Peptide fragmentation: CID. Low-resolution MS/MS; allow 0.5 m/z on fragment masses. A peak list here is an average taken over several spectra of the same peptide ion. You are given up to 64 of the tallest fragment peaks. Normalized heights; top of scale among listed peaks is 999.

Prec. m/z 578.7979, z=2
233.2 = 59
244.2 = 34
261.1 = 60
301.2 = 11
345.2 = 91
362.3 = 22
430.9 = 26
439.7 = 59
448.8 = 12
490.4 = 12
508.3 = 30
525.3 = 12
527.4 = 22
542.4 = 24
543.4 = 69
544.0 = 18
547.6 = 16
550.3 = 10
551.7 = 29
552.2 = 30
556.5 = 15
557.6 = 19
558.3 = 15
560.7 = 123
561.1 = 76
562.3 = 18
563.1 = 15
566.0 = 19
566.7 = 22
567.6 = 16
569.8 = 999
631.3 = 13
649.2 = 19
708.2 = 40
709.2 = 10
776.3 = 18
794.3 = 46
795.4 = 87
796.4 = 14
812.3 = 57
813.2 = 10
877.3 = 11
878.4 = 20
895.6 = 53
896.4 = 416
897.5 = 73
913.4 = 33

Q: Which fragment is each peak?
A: 233.2 a2, 244.2 y2, 261.1 b2, 345.2 y3, 362.3 b3, 439.7 y8-H2O++, 508.3 y4, 569.8 precursor-H2O++, 708.2 y6, 709.2 y6 isotope, 794.3 b7-H2O, 795.4 y7, 796.4 y7 isotope, 812.3 b7, 813.2 b7 isotope, 878.4 y8-H2O, 896.4 y8, 897.5 y8 isotope, 913.4 b8

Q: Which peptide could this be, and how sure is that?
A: FLTSEAYTPK (very high)

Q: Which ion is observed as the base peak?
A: The peak at m/z 569.8 is the ion precursor-H2O++, which here means the whole peptide after loss of water.

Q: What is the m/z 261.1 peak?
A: Assignment for m/z 261.1: b2, i.e. the first 2 residues (FL), charge 1+.

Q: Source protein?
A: Translocation protein sec62 (sec62, O13787), residues 54 to 63.

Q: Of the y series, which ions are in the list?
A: y2, y3, y4, y6, y7 and y8.